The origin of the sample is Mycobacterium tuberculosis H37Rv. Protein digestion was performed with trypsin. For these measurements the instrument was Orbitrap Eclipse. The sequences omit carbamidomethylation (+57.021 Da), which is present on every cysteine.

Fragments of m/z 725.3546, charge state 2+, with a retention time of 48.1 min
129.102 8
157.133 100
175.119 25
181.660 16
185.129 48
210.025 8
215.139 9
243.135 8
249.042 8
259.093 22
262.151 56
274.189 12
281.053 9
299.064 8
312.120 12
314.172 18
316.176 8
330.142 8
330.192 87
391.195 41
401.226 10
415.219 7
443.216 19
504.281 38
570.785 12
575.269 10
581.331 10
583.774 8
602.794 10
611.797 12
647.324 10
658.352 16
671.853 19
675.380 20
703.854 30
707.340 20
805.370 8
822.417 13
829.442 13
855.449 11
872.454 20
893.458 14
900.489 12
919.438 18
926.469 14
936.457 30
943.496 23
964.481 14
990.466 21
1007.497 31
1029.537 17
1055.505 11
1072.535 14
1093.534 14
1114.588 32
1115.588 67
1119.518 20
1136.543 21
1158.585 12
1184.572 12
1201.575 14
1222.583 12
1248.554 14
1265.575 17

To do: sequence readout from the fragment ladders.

Precursor m/z 725.3546 at 2+ works out to 1448.695 Da neutral mass.

y-ion series, C-terminus onward, starting at 19.018 (water plus a proton):
y1 175.119: +156.101 = R
y2 262.151: +87.032 = S
y3 391.195: +129.044 = E
y4 504.281: +113.086 = L/I
y5 675.380: +171.099 = K(+43.01)
y6 822.417: +147.037 = M(+15.99)
y7 936.457: +114.040 = N
y8 1007.497: +71.040 = A
y9 1136.543: +129.046 = E
y10 1265.575: +129.032 = E
What remains between the final y ion and the whole peptide (MH+)? 184.13 = a gap (could be A + L/I, in either order)

b ladder, read from the N-terminal end, beginning with a proton (1.007):
b2 185.129: +184.122 = a gap (could be A + L/I, in either order)
b3 314.172: +129.043 = E
b4 443.216: +129.044 = E

Reading, N- to C-terminus: [184.122 Da]EEANM(+15.99)K(+43.01)LESR (unresolved stretches are given as masses). L stands for leucine or isoleucine, which have the same mass.

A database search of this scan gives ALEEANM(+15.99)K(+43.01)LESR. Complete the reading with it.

AL accounts for the 184.122 gap (calc. 184.121).
The whole peptide comes to 1448.693 Da, against 1448.695 measured.

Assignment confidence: high, 90%
Fragment assignments:
m/z 157.133: a2
m/z 175.119: y1
m/z 185.129: b2
m/z 215.139: internal LE-CO
m/z 243.135: internal LE
m/z 259.093: internal EE
m/z 262.151: y2
m/z 314.172: b3
m/z 391.195: y3
m/z 415.219: a4
m/z 443.216: b4
m/z 504.281: y4
m/z 658.352: y5-NH3
m/z 675.380: y5
m/z 822.417: y6
m/z 919.438: y7-NH3
m/z 936.457: y7
m/z 943.496: y8-CH4SO
m/z 990.466: y8-NH3
m/z 1007.497: y8
m/z 1072.535: y9-CH4SO
m/z 1119.518: y9-NH3
m/z 1136.543: y9
m/z 1248.554: y10-NH3
m/z 1265.575: y10